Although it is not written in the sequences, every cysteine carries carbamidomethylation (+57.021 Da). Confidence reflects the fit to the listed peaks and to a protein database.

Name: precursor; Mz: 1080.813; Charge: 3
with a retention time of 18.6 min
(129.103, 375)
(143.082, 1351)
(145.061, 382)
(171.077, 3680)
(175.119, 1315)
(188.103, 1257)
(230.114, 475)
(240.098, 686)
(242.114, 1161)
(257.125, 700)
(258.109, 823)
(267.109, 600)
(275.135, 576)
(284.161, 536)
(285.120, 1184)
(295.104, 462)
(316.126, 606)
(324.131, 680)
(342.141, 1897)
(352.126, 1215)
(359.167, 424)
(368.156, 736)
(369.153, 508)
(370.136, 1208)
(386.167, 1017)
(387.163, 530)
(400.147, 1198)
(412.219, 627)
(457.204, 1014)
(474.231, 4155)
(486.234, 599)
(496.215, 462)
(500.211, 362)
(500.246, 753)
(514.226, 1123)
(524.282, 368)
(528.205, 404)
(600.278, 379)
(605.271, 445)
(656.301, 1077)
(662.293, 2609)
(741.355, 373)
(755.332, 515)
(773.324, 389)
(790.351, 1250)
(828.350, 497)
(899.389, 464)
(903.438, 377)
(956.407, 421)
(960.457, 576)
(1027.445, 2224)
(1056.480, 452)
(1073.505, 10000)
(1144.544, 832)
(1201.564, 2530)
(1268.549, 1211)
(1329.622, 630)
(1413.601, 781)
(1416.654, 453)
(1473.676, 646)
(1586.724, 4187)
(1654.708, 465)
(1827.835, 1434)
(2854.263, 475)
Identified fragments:
y1 175.12
y4 474.23
y5 605.27
y6 662.29
y7 790.35
y8 903.44
y9 960.46
y10 1073.51
y11 1144.54
y12 1201.56
y13 1329.62
y14 1416.65
y15 1473.68
y16 1586.72
y19 1827.84
y31 2854.26
b2 145.06
b4 316.13
b5 387.16
b6 500.21
b17 1413.60
b20 1654.71
b23(2+) 956.41
y4-17 457.20
y7-17 773.32
y10-17 1056.48
b5-18 369.15
b5-17 370.14
a5 359.17
int(P[+15.9949]G-28) 143.08
int(P[+15.9949]G) 171.08
int(P[+15.9949]GS-18) 240.10
int(GAP[+15.9949]) 242.11
int(QGA) 257.13
int(P[+15.9949]GS) 258.11
int(P[+15.9949]GL) 284.16
int(P[+15.9949]GN) 285.12
int(P[+15.9949]GSQ) 386.17
int(P[+15.9949]GND) 400.15
int(P[+15.9949]GLQ) 412.22
int(P[+15.9949]GSQGA) 514.23
int(P[+15.9949]GNDGA) 528.21
int(P[+15.9949]GLQGM) 600.28
Putative IDs:
  GSNGAP[+15.9949]GNDGAKGDAGAP[+15.9949]GAP[+15.9949]GSQGAP[+15.9949]GLQGMP[+15.9949]GER, 70%
Measured neutral mass: 3239.417 Da

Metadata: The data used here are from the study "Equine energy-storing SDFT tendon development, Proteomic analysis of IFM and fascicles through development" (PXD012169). The sample was sourced from Equus caballus. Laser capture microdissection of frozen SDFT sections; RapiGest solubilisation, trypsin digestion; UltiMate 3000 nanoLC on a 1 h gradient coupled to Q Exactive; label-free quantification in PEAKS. Peptides were generated by digestion with trypsin. Note that the instrument was Q Exactive.